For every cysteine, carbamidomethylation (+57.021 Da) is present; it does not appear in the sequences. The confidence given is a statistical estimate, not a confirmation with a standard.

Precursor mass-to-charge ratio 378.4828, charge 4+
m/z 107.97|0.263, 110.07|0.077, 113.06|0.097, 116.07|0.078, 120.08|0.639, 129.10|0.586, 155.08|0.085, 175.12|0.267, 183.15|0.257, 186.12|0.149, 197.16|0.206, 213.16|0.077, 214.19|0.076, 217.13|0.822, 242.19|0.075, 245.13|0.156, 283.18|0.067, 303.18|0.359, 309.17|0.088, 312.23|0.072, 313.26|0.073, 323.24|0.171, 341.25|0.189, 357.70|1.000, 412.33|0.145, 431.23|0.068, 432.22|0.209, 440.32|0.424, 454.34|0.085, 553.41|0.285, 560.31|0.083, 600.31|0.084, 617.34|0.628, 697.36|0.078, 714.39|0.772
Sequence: KLVVLPFPGKEQR - 99%
Modifications: none
Molecular formula: C71H119N19O17
Explained intensity: 81%
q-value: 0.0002
From protein: Fetuin-B (Fetub, Q9QX79)
Species: Rattus norvegicus
Order taken from the database: K1-L2
Peaks accounted for: 175.12 y1; 303.18 y2; 432.22 y3; 560.31 y4; 617.34 y5; 309.17 y5 2+; 714.39 y6; 357.70 y6 2+; 431.23 y7 2+; 242.19 b2; 341.25 b3; 440.32 b4; 553.41 b5; 600.31 y5-NH3; 697.36 y6-NH3; 323.24 b3-H2O; 214.19 a2; 313.26 a3; 412.33 a4; 155.08 internal PG; 186.12 internal GK; 213.16 internal LV; 217.13 internal PF-CO; 245.13 internal PF; 283.18 internal PGK; 312.23 internal LVV; 120.08 immonium F

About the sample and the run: Origin (species): Rattus norvegicus. Recorded for this sample: method: nanoLC-MS/MS, data-dependent acquisition, label-free. Digestion of the proteins employed trypsin.